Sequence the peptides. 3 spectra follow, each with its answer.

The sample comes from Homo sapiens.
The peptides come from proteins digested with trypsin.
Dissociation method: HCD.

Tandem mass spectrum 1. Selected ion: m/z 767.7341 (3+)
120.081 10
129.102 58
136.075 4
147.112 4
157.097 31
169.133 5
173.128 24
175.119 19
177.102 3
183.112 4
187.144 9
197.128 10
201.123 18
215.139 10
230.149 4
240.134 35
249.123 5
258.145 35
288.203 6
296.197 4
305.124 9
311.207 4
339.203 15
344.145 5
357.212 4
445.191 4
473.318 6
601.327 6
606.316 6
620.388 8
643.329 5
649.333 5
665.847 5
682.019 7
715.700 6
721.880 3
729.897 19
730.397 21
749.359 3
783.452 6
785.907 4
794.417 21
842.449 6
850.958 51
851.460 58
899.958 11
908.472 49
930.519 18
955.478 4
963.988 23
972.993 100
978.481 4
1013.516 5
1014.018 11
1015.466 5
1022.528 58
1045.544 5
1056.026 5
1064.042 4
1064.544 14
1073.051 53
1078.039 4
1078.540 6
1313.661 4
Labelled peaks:
  972.993 y15^2
  851.460 y13^2 13C
  1022.528 y16^2
  129.102 a1
  1073.051 y17^2
  850.958 y13^2
  908.472 y14^2
  258.145 b2
  240.134 b2-H2O
  157.097 b1
  173.128 internal TV-CO
  963.988 y15-H2O^2
  730.397 y11^2 13C
  794.417 y12^2
  175.119 y1
  729.897 y11^2
  201.123 internal TV
  930.519 y7
  339.203 b3-H2O
  1064.544 y17-NH3^2
  899.958 y14-NH3^2
  1014.018 y16-NH3^2
  120.081 imm. F
  620.388 y5
  682.019 y16^3
  288.203 y2
  601.327 y9^2
  842.449 y13-NH3^2
  783.452 y6
  473.318 y4
  715.700 y17^3
  1013.516 y16-H2O^2
  665.847 y10^2
  344.145 internal VED
  1045.544 y8
  445.191 internal TVED
  785.907 y12-NH3^2
  183.112 internal TV-H2O
  136.075 imm. Y
  230.149 a2
  1064.042 b17^2
  1313.661 y10-NH3
  357.212 b3
Likeliest peptide: (carb)-LTVEDLEKERDFYFGKLR (99%)
Molecular formula: C104H161N27O32; Calculated mass: 2300.1801 Da; From protein: Microtubule-associated protein RP/EB family member 1 (MAPRE1, Q15691); Order not shown by the fragments: G15-K16

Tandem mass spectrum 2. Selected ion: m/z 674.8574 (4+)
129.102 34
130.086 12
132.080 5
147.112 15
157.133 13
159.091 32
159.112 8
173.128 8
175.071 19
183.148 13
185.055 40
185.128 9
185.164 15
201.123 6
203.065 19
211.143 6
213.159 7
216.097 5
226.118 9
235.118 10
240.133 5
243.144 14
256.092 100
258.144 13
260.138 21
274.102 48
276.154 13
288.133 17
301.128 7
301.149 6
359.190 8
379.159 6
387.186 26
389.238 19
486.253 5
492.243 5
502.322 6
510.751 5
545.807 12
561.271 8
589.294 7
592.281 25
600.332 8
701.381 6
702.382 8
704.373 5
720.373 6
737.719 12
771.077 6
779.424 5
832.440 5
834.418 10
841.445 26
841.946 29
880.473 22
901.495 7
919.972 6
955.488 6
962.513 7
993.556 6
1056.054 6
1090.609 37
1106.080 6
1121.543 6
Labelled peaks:
  256.092 b3-H2O
  274.102 b3
  185.055 b2-H2O
  1090.609 y9
  129.102 y1-H2O
  159.091 imm. W
  841.946 y15^2 13C
  387.186 b4
  841.445 y15^2
  592.281 internal PHDGGK
  880.473 y7
  260.138 internal TW-CO
  175.071 a2
  389.238 y3
  203.065 b2
  288.133 internal TW
  185.164 internal LV-CO
  147.112 y1
  243.144 internal NK
  157.133 internal AL-CO
  183.148 internal PI-CO
  258.144 y2-H2O
  276.154 y2
  130.086 y1-NH3
  737.719 y19^3
  545.807 y9^2
  235.118 internal PH
  185.128 internal AL
  173.128 internal VT-CO
  359.190 a4
  702.382 internal PITNYI
  589.294 internal PITNY
  301.128 internal WN
  213.159 internal LV
  962.513 y17^2
  502.322 y4
  201.123 internal VT
  379.159 internal TNY
  993.556 y8
  1106.080 y19^2
  211.143 internal PI
  492.243 internal ITNY
  832.440 y15-H2O^2
  216.097 internal TN
  486.253 b5
  779.424 y6
Likeliest peptide: DSALVTWNKPHDGGKPITNYILEK (99%)
Molecular formula: C122H190N32O37; Calculated mass: 2695.3970 Da; From protein: Titin (TTN, Q8WZ42); Order not shown by the fragments: D1-S2, T6-W7, N8-K9, P10-K15, N19-Y20

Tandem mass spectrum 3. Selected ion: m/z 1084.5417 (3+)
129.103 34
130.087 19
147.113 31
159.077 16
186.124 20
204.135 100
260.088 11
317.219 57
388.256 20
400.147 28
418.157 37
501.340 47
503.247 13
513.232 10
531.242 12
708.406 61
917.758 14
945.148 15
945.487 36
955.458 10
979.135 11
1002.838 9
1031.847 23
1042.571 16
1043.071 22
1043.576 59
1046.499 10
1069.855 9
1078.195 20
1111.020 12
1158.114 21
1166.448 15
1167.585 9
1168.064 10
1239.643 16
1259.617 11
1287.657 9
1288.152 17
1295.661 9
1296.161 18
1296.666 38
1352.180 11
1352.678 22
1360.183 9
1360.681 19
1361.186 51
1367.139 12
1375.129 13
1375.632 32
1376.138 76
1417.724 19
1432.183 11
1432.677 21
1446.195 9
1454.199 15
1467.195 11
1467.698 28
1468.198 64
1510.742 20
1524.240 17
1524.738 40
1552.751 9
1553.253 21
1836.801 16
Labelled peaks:
  204.135 y2
  1376.138 b25^2
  1468.198 b27^2
  708.406 y13^2
  1043.576 y19^2
  317.219 y3
  1361.186 y24^2
  501.340 y5
  1524.738 b28^2
  1296.666 y23^2
  418.157 b5
  129.103 y1-H2O
  147.113 y1
  400.147 b5-H2O
  1031.847 y28^3
  1352.678 y24-NH3^2
  1158.114 y21^2
  1432.677 b26^2
  1553.253 b29^2
  388.256 y4
  186.124 y2-H2O
  1417.724 y25^2
  130.087 y1-NH3
  1288.152 y23-NH3^2
  1836.801 b17
  1239.643 y22^2
  159.077 b2
  503.247 a6
  531.242 b6
  1367.139 b25-H2O^2
  1352.180 y24-H2O^2
  260.088 internal SGD
  513.232 b6-H2O
  1287.657 y23-H2O^2
  1002.838 y27^3
Likeliest peptide: TGSGDIENYNDATQVRDC(cam)RLSGLLDLALGK (90%)
Molecular formula: C135H223N41O50S; Calculated mass: 3250.5888 Da; Order not shown by the fragments: T1-G2, G4-D5, N10-D11, A12-D17, C18-D25